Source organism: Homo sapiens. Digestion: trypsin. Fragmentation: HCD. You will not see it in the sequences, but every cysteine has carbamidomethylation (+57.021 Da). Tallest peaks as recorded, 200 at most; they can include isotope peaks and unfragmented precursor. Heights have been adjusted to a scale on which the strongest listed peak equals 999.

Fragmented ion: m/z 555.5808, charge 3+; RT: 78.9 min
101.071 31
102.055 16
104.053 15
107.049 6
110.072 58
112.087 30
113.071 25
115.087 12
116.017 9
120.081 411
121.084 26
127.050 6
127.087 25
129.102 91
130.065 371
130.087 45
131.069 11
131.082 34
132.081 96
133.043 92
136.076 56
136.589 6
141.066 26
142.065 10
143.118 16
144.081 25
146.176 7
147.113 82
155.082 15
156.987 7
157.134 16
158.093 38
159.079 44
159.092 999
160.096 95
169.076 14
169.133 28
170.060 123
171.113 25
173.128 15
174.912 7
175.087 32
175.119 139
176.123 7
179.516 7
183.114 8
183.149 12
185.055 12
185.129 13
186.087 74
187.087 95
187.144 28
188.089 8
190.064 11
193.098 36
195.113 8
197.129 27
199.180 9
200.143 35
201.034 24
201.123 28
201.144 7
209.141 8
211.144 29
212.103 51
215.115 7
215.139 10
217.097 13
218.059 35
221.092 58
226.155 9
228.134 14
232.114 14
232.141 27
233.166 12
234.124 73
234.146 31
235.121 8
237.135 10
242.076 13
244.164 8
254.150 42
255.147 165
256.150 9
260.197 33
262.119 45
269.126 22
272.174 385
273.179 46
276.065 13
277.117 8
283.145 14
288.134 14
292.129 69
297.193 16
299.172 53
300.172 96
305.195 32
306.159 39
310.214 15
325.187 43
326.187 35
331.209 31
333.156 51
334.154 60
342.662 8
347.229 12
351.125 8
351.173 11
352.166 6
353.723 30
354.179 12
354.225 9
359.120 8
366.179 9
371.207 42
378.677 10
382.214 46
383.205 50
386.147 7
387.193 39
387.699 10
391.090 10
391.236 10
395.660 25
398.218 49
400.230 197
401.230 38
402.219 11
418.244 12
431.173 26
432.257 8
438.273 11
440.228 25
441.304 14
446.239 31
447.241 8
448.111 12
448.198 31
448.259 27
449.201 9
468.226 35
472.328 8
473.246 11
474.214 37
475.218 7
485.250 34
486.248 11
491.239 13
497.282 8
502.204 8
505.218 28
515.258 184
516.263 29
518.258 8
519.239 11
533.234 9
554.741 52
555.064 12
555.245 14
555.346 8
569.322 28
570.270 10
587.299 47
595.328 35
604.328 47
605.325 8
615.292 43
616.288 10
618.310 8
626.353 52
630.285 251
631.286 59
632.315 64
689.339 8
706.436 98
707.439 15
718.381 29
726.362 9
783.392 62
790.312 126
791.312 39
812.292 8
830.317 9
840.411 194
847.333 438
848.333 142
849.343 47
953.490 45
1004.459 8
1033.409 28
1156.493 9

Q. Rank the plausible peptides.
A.
1) WLANFWGCDDQPR (99%)

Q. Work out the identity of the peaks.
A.
- 101.071: imm Q
- 112.087: imm R-NH3
- 120.081: imm F
- 121.084: imm F M+1
- 133.043: imm C(cam)
- 136.589: y2++
- 157.134: LA-CO internal
- 158.093: y1-NH3
- 159.092: imm W
- 160.096: imm W M+1
- 175.119: y1
- 176.123: y1 M+1
- 185.129: LA internal
- 186.087: AN internal
- 190.064: GC-CO internal
- 218.059: GC internal
- 234.124: NF-CO internal
- 255.147: y2-NH3
- 256.150: y2-NH3 M+1
- 262.119: NF internal
- 272.174: y2
- 273.179: y2 M+1
- 276.065: CD internal
- 299.172: LAN internal
- 300.172: b2
- 306.159: FW-CO internal
- 333.156: ANF internal
- 334.154: FW internal
- 359.120: DDQ internal
- 371.207: b3
- 383.205: y3-NH3
- 391.090: CDD internal
- 395.660: y6++
- 400.230: y3
- 401.230: y3 M+1
- 446.239: LANF internal
- 447.241: LANF internal M+1
- 448.111: GCDD internal
- 448.198: NFW internal
- 449.201: NFW internal M+1
- 468.226: b4-NH3
- 485.250: b4
- 505.218: NFWG internal
- 515.258: y4
- 516.263: y4 M+1
- 615.292: b5-NH3
- 630.285: y5
- 631.286: y5 M+1
- 632.315: b5
- 790.312: y6
- 791.312: y6 M+1
- 830.317: y7-NH3
- 847.333: y7
- 848.333: y7 M+1
- 849.343: y7 M+2
- 1033.409: y8